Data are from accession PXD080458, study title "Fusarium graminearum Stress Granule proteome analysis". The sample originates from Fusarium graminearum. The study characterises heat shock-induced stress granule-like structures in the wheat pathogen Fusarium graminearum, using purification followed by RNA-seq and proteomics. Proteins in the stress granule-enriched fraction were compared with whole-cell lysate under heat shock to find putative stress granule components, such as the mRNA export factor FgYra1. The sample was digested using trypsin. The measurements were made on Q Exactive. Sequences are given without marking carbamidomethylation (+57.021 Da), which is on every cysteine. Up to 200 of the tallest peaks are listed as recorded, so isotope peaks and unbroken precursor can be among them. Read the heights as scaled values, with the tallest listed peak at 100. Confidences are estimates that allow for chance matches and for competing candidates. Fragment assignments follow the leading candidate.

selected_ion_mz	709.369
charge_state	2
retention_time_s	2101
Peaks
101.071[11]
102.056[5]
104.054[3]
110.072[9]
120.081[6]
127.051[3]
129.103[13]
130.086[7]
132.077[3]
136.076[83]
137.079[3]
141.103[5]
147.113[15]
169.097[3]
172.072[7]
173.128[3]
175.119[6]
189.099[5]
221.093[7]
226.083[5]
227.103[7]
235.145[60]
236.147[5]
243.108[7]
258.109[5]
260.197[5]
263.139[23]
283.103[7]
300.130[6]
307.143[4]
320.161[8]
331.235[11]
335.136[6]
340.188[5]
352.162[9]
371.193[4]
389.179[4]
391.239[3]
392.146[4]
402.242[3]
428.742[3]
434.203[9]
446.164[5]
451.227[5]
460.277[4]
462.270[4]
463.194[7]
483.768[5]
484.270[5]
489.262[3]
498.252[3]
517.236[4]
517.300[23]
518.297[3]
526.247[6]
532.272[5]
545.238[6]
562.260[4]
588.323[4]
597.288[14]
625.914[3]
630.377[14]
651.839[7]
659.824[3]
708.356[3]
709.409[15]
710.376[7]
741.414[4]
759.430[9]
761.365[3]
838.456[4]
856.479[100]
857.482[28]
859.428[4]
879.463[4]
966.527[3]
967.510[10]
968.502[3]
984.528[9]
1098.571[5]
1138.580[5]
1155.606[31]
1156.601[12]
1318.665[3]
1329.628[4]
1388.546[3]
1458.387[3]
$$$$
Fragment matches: {"147.113": "y1", "260.197": "y2", "331.235": "y3", "460.277": "y4", "517.300": "y5", "630.377": "y6", "759.430": "y7", "856.479": "y8", "428.742": "y8++", "984.528": "y9", "1098.571": "y10", "1155.606": "y11", "1318.665": "y12", "263.139": "b2", "320.161": "b3", "434.203": "b4", "562.260": "b5", "129.103": "y1-H2O", "130.086": "y1-NH3", "741.414": "y7-H2O", "966.527": "y9-H2O", "967.510": "y9-NH3", "483.768": "y9-H2O++", "1138.580": "y11-NH3", "545.238": "b5-NH3", "235.145": "a2", "172.072": "internal GN", "221.093": "internal YG", "227.103": "internal PE", "243.108": "internal NQ", "258.109": "internal GEA", "300.130": "internal GNQ", "335.136": "internal YGN", "340.188": "internal PEI", "371.193": "internal IGEA", "463.194": "internal YGNQ", "526.247": "internal PEIGE", "597.288": "internal PEIGEA", "101.071": "immonium Q", "102.056": "immonium E", "136.076": "immonium Y", "137.079": "immonium Y M+1", "236.147": "a2 M+1", "484.270": "y9-H2O++ M+1", "857.482": "y8 M+1", "1156.601": "y11 M+1"}
Putative IDs:
1. VYGNQPEIGEALK [0.99]
Mods: none
Share of listed intensity explained: 77%
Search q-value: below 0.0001
Residues whose order the peaks leave open: none